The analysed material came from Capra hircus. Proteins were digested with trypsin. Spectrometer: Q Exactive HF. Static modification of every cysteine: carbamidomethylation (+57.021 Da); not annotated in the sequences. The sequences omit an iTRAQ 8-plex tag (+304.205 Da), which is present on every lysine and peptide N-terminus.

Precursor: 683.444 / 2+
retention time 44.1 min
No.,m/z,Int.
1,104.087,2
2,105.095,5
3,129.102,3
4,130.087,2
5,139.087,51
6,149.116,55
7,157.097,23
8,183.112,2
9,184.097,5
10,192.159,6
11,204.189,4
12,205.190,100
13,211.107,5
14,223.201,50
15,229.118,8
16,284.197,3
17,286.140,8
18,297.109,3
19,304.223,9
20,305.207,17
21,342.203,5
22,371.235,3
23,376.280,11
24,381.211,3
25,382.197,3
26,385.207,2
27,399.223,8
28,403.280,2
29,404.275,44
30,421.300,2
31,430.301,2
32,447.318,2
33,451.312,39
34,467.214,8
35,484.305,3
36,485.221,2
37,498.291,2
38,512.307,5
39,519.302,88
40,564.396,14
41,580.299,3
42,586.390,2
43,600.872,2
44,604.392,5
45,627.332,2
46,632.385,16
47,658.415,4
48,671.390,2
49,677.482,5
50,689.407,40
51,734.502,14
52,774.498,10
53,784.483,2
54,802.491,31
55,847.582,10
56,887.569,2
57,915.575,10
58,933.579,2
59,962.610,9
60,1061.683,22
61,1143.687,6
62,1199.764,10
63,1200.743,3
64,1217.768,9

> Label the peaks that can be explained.
mz,ion
451.312,y1 +K
564.396,y2 +I
677.482,y3 +L
734.502,y4 +G
847.582,y5 +I
962.610,y6 +D
404.275,b1 +V
519.302,b2 +D
632.385,b3 +I
689.407,b4 +G
802.491,b5 +L
915.575,b6 +I
671.390,b4-H2O
784.483,b5-H2O
376.280,a1
604.392,a3
774.498,a5
229.118,DI internal
399.223,DIGL internal

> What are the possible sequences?
VDIGLIK - secure, 99%

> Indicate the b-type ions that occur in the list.
b1, b2, b3, b4, b5 and b6.

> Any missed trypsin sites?
Count: 0.

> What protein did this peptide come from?
Haptoglobin (A0A8C2PHJ0), residues 325 to 331; it is shared, with other genes numbering 7.

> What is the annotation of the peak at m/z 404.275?
The ion observed at m/z 404.275 is b1. It represents the first residue (V), charge 1+.